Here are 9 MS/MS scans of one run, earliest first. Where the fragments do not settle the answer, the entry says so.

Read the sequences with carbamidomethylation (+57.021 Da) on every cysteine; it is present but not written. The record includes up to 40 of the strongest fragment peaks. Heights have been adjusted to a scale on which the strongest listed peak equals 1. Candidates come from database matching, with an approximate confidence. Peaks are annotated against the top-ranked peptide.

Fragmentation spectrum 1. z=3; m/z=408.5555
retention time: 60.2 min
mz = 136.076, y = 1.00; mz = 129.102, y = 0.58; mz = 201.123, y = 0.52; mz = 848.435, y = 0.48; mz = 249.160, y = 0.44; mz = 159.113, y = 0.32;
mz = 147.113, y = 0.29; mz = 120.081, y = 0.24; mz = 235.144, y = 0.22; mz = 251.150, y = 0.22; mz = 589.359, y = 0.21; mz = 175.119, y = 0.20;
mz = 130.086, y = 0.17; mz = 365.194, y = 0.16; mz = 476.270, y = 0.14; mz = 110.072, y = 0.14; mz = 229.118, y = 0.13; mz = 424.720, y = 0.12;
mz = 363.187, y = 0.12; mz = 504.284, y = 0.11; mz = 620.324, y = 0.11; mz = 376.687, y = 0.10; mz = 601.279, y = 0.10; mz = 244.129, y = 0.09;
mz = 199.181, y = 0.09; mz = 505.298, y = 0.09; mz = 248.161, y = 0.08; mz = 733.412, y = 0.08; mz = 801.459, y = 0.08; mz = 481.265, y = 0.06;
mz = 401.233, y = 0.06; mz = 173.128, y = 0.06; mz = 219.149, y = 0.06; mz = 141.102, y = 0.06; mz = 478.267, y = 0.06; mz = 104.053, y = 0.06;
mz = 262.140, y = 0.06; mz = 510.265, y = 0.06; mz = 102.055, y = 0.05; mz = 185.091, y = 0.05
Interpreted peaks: 147.11 (y1 +K) | 248.16 (y2 +T) | 505.30 (y4 +KE) | 620.32 (y5 +D) | 733.41 (y6 +L) | 848.44 (y7 +N(deam)) | 424.72 (y7++) | 481.27 (y8++ +I) | 129.10 (y1-H2O) | 130.09 (y1-NH3) | 235.14 (a2) | 102.06 (immonium E) | 136.08 (immonium Y)
Best candidate: VYIN(deam)LDKETK (99%)
PTMs: deamidation on N4; Matched intensity: 46%; Stretches of unproven order: V1-Y2, K7-E8

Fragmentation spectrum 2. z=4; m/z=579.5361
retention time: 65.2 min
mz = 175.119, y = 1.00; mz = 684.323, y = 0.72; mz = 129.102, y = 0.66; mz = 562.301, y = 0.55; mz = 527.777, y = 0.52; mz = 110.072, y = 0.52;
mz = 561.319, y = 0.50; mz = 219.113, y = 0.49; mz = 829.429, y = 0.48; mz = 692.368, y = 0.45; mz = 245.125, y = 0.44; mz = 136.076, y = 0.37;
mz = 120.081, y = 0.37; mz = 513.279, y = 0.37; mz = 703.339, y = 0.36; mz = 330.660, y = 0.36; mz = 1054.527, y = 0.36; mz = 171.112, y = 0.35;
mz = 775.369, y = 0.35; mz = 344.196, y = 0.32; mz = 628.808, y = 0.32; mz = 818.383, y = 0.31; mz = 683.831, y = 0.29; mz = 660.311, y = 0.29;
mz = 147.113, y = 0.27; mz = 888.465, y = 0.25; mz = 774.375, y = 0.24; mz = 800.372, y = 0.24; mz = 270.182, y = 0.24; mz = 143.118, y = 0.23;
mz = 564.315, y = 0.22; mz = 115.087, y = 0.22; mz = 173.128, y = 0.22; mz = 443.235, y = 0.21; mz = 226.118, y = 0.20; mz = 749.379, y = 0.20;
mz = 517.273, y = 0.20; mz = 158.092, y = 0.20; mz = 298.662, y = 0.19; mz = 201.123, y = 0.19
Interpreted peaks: 175.12 (y1 +R) | 564.32 (y4 +ELF) | 692.37 (y5 +Q) | 829.43 (y6 +H) | 1054.53 (y8 +PQ) | 527.78 (y8++) | 628.81 (y10++ +S(fo)S) | 749.38 (y12++ +LQ) | 513.28 (b4) | 660.31 (b5 +M(ox)) | 330.66 (b5++) | 818.38 (b7 +AS) | 158.09 (y1-NH3) | 683.83 (y11-H2O++) | 684.32 (y11-NH3++) | 800.37 (b7-H2O) | 173.13 (SL-CO internal) | 201.12 (SL internal) | 226.12 (PQ internal) | 110.07 (immonium H) | 120.08 (immonium F)
Best candidate: IRENM(ox)ASLQS(fo)SPQHQELFR (45%) or IRENM(ox)ASLQSS(fo)PQHQELFR (45%)
The site of the modification is ambiguous.

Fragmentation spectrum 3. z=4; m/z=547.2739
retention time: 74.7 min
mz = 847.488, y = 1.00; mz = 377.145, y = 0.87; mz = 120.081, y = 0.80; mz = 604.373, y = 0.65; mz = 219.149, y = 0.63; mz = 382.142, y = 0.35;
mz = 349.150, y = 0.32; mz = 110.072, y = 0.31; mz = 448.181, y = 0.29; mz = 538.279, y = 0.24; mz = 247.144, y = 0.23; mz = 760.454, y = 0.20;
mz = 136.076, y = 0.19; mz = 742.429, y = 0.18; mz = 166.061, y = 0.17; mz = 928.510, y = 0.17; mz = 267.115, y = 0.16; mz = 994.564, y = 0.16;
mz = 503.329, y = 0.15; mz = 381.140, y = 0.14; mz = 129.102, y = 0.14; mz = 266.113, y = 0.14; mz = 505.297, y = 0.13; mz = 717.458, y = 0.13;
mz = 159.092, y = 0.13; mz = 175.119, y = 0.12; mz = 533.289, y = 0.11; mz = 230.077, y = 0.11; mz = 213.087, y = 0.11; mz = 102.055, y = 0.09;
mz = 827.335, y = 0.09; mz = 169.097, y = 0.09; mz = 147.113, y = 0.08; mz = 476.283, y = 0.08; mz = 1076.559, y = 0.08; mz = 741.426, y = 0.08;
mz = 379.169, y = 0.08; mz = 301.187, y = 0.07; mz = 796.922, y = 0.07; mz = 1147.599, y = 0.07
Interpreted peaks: 147.11 (y1 +K) | 503.33 (y4 +TVR) | 604.37 (y5 +T) | 717.46 (y6 +I) | 1076.56 (y9 +S(fo)DE) | 1147.60 (y10 +A) | 129.10 (y1-H2O) | 102.06 (immonium E) | 110.07 (immonium H) | 136.08 (immonium Y)
Best candidate: VNDEHPAYLAS(fo)DEITTVRK (35%)

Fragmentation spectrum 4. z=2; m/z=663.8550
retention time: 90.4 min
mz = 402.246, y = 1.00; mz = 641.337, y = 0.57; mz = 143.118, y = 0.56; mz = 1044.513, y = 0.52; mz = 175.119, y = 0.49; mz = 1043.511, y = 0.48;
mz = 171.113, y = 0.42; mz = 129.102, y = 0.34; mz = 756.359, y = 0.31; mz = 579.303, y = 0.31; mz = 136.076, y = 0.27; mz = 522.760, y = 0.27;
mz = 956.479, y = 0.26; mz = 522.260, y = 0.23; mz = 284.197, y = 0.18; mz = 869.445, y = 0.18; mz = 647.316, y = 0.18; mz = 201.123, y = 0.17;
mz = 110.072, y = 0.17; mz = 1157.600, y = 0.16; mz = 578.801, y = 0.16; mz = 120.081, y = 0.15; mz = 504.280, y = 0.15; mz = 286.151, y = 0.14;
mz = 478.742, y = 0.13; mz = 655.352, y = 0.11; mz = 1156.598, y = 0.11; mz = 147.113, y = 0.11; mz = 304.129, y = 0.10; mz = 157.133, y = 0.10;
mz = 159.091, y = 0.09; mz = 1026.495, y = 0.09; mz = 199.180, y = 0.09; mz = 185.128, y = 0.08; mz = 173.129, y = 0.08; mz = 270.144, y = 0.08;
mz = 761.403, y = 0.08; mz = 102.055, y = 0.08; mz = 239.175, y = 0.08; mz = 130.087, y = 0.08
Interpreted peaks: 175.12 (y1 +R) | 504.28 (y4 +TS(fo)I) | 641.34 (y5 +H) | 756.36 (y6 +D) | 869.45 (y7 +L) | 956.48 (y8 +S) | 478.74 (y8++) | 1043.51 (y9 +S) | 522.26 (y9++) | 1156.60 (y10 +L) | 578.80 (y10++) | 171.11 (b2 +GL) | 284.20 (b3 +L) | 143.12 (a2) | 173.13 (LS-CO internal) | 201.12 (LS internal) | 110.07 (immonium H) | 522.76 (y9++ isotope) | 1044.51 (y9 isotope)
Best candidate: GLLSSLDHTS(fo)IR (55%) or GLLSSLDHT(fo)SIR (30%)
The site of the modification is ambiguous.

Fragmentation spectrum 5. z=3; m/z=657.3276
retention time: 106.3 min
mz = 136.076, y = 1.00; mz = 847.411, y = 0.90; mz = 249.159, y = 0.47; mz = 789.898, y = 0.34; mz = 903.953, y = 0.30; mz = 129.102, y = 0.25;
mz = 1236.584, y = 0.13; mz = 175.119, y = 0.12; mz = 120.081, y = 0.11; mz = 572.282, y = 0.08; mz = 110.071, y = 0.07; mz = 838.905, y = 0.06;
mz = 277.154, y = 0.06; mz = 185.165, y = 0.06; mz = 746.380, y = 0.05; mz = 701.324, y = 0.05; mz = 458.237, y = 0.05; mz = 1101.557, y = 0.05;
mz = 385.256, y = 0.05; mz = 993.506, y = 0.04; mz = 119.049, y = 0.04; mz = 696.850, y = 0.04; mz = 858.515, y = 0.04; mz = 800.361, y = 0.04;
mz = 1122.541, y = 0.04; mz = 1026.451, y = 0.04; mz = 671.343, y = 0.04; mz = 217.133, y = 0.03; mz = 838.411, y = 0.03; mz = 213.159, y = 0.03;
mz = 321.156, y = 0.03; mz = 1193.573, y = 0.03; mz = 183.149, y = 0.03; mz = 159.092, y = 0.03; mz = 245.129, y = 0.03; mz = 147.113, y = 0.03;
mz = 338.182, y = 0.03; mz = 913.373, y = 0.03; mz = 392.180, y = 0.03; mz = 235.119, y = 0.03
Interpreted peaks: 175.12 (y1 +R) | 338.18 (y2 +Y) | 572.28 (y4 +AY) | 701.32 (y5 +E) | 913.37 (y7 +D(-h2o)D) | 1026.45 (y8 +L) | 1236.58 (y10 +PL) | 696.85 (y11++ +R) | 746.38 (y12++ +V) | 789.90 (y13++ +S) | 847.41 (y14++ +D) | 903.95 (y15++ +L) | 277.15 (b2 +YL) | 392.18 (b3 +D) | 321.16 (y2-NH3) | 838.41 (y14-H2O++) | 838.91 (y14-NH3++) | 249.16 (a2) | 458.24 (DSVR internal) | 136.08 (immonium Y)
Best candidate: YLDSVRPLLD(-h2o)DEAYYR (45%) or YLDSVRPLLDD(-h2o)EAYYR (45%)
The site of the modification is ambiguous.

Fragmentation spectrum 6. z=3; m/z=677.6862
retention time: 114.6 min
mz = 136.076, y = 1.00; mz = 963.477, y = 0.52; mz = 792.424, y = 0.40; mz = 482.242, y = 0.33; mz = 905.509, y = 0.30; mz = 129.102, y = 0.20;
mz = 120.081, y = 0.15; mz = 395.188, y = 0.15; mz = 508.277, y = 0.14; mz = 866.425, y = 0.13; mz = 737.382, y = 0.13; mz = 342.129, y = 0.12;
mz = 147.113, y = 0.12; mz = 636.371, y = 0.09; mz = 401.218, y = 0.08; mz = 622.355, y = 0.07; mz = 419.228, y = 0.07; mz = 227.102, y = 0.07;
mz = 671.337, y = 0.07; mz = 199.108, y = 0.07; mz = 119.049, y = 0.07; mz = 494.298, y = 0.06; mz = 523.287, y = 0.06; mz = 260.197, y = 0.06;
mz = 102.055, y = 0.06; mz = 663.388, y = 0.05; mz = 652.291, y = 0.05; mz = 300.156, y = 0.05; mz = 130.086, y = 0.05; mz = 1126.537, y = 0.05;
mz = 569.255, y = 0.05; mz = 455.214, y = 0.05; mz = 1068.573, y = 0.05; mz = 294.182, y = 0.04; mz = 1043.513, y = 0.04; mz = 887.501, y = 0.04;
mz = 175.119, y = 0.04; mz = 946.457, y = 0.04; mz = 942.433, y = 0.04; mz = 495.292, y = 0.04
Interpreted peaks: 147.11 (y1 +K) | 294.18 (y2 +F) | 622.36 (y5 +INT) | 737.38 (y6 +D) | 866.43 (y7 +E) | 963.48 (y8 +P) | 482.24 (y8++) | 1126.54 (y9 +Y) | 495.29 (b4) | 663.39 (b6 +PA) | 792.42 (b7 +E) | 905.51 (b8 +L) | 1068.57 (b9 +Y) | 129.10 (y1-H2O) | 130.09 (y1-NH3) | 946.46 (y8-NH3) | 887.50 (b8-H2O) | 199.11 (PE-CO internal) | 227.10 (PE internal) | 342.13 (PED internal) | 455.21 (PEDI internal) | 508.28 (PPAEL internal) | 569.26 (PEDIN internal) | 671.34 (PPAELY internal) | 102.06 (immonium E) | 120.08 (immonium F) | 136.08 (immonium Y)
Best candidate: (fo)-QLKPPAELYPEDINTFK (90%)
PTMs: formylation on the N-terminus; Matched intensity: 83%; Stretches of unproven order: Q1-P4, P5-A6, I13-T15

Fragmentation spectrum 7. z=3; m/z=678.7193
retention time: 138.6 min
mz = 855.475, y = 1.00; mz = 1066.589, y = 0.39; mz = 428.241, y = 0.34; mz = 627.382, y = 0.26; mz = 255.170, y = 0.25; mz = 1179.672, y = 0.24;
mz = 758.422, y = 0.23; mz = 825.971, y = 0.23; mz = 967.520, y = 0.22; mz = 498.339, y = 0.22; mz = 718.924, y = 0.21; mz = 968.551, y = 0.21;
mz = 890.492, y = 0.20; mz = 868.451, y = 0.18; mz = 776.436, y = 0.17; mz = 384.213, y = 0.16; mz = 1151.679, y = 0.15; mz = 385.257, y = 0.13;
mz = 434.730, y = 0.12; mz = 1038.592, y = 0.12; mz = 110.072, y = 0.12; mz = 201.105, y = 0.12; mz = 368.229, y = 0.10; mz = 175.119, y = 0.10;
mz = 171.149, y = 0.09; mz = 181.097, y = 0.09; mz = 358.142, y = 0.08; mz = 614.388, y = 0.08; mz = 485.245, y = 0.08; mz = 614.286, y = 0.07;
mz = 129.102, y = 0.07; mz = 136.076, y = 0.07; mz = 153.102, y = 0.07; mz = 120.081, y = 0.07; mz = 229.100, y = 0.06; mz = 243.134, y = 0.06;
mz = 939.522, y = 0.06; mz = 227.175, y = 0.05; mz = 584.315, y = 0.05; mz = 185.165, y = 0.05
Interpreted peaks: 175.12 (y1 +R) | 385.26 (y3 +PI) | 498.34 (y4 +L) | 627.38 (y5 +E) | 758.42 (y6 +M) | 855.48 (y7 +P) | 428.24 (y7++) | 968.55 (y8 +L) | 718.92 (y12++) | 776.44 (y13++ +D) | 825.97 (y14++ +V) | 890.49 (y15++ +E) | 255.17 (b2 +(fo)-LL) | 384.21 (b3 +E) | 868.45 (b7) | 434.73 (b7++) | 967.52 (b8 +V) | 1066.59 (b9 +V) | 1179.67 (b10 +L) | 368.23 (y3-NH3) | 227.18 (a2) | 939.52 (a8) | 1038.59 (a9) | 1151.68 (a10) | 201.11 (PM-CO internal) | 229.10 (PM internal) | 243.13 (LE internal) | 358.14 (PME internal) | 485.25 (VDNR internal)
Best candidate: (fo)-LLEVDNRVVLPMELPIR (85%)
PTMs: formylation on the N-terminus; Matched intensity: 87%; Stretches of unproven order: L1-L2, N6-R7, P15-I16

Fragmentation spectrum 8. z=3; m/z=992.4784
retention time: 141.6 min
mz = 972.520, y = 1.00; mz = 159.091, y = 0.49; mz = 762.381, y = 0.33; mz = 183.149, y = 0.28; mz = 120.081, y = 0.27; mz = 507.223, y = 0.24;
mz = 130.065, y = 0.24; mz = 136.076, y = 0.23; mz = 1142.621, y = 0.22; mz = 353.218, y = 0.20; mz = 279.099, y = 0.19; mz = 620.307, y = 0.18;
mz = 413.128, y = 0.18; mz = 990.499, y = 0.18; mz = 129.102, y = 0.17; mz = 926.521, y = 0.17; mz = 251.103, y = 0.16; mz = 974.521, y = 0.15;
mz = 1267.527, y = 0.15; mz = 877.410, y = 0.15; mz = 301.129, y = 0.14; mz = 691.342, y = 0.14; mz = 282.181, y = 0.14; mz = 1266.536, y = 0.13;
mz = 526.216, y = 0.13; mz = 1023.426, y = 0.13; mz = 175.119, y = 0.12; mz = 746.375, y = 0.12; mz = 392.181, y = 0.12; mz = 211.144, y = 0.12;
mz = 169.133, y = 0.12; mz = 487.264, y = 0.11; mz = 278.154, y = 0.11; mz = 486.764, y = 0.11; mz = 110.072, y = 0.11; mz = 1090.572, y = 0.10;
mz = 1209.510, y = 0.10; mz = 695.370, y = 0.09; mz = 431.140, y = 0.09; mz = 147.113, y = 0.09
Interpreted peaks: 147.11 (y1 +K) | 278.15 (y2 +M) | 507.22 (y4 +ND) | 620.31 (y5 +I) | 691.34 (y6 +A) | 762.38 (y7 +A) | 972.52 (y9 +PI) | 486.76 (y9++) | 1142.62 (y11 +GL) | 279.10 (b2 +DY) | 392.18 (b3 +L) | 1023.43 (b8) | 1209.51 (b9 +W) | 1266.54 (b10 +G) | 129.10 (y1-H2O) | 251.10 (a2) | 183.15 (LP-CO internal) | 211.14 (LP internal) | 282.18 (PIA internal) | 301.13 (NW internal) | 353.22 (PIAA internal) | 110.07 (immonium H) | 120.08 (immonium F) | 136.08 (immonium Y) | 159.09 (immonium W) | 487.26 (y9++ isotope)
Best candidate: DYLMS(fo)THFWGPVANWGLPIAAINDMK (55%) or DYLMST(fo)HFWGPVANWGLPIAAINDMK (30%)
The site of the modification is ambiguous.

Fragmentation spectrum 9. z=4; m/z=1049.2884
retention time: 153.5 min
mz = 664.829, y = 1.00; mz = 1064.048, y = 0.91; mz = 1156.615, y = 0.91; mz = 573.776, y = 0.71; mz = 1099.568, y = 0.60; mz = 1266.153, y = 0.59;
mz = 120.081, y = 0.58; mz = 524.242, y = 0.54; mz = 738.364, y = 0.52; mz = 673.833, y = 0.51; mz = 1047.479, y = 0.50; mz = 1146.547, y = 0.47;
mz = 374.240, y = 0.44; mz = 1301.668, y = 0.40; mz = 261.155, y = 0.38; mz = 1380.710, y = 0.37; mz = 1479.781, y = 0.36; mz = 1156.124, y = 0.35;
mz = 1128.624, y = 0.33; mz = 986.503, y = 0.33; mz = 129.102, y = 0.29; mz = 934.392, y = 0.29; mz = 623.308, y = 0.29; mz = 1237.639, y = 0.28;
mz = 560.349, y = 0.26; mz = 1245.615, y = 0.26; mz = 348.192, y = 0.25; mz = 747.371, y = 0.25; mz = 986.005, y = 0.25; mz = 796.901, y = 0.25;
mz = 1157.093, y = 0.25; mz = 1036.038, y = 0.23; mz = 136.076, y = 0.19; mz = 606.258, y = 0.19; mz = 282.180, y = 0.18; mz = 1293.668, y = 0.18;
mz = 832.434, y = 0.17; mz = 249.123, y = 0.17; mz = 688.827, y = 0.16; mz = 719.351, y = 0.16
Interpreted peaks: 261.16 (y2 +NK) | 374.24 (y3 +L) | 1156.62 (y11) | 1293.67 (y12 +H) | 1380.71 (y13 +S) | 1479.78 (y14 +V) | 986.01 (y18++) | 1064.05 (y20++ +GV) | 1099.57 (y21++ +A) | 1156.12 (y22++ +I) | 1237.64 (y23++ +Y) | 1266.15 (y24++ +G) | 1301.67 (y25++ +A) | 606.26 (b5) | 934.39 (b8 +AEQ) | 1047.48 (b9 +L) | 524.24 (b9++) | 1146.55 (b10 +V) | 573.78 (b10++) | 1245.62 (b11 +V) | 623.31 (b11++) | 673.83 (b12++ +T) | 747.37 (b13++ +F) | 796.90 (b14++ +V) | 129.10 (y1-H2O) | 664.83 (b12-H2O++) | 738.36 (b13-H2O++) | 249.12 (TF internal) | 348.19 (VTF internal) | 120.08 (immonium F) | 136.08 (immonium Y) | 986.50 (y18++ isotope)
Best candidate: SECTKAEQLVVTFVAGYIAGVFCAIVSHPADS(fo)VVSVLNK (55%) or SECTKAEQLVVTFVAGYIAGVFCAIVS(fo)HPADSVVSVLNK (20%) or SECTKAEQLVVTFVAGYIAGVFCAIVSHPADSVVS(fo)VLNK (10%)
The site of the modification is ambiguous.

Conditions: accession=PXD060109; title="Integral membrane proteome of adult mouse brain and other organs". Species sampled: Mus musculus. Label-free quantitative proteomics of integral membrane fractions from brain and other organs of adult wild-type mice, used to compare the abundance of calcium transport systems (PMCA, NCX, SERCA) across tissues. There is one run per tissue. Sample details: genotype: wild type; material: heart; extract: integral membrane fraction (carbonate-extracted); time: adult. The proteins underwent trypsin digestion.